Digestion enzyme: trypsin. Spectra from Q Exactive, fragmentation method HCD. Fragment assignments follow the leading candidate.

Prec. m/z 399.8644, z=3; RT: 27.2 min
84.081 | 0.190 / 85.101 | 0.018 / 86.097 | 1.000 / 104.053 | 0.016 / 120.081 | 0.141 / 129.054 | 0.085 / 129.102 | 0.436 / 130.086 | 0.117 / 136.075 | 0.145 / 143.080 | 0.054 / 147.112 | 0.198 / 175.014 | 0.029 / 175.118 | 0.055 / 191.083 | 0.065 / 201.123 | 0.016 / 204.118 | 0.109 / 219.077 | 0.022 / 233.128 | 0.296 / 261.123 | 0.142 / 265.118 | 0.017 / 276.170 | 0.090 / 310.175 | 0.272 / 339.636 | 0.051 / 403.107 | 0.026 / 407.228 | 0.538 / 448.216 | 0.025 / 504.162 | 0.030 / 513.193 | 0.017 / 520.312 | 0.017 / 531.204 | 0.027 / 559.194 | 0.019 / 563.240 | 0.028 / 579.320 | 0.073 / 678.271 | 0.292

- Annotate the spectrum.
  147.112 (y1 +K) | 310.175 (y2 +Y) | 407.228 (y3 +P) | 204.118 (y3++) | 520.312 (y4 +I) | 276.170 (b2 +FK) | 448.216 (b4 +GD) | 563.240 (b5 +D) | 678.271 (b6 +D) | 339.636 (b6++) | 129.102 (y1-H2O) | 130.086 (y1-NH3) | 233.128 (internal-PY-CO) | 261.123 (internal-PY) | 403.107 (internal-GDDD) | 84.081 (K-NH3 immonium) | 86.097 (L/I immonium) | 120.081 (F immonium) | 136.075 (Y immonium)

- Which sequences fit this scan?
  FKGDDDIPYK
Estimated probability: 0.99

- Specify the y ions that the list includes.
  y1, y2, y3 and y4.

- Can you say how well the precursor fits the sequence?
  The deviation from the calculated m/z of 399.8644 is 0.0 ppm.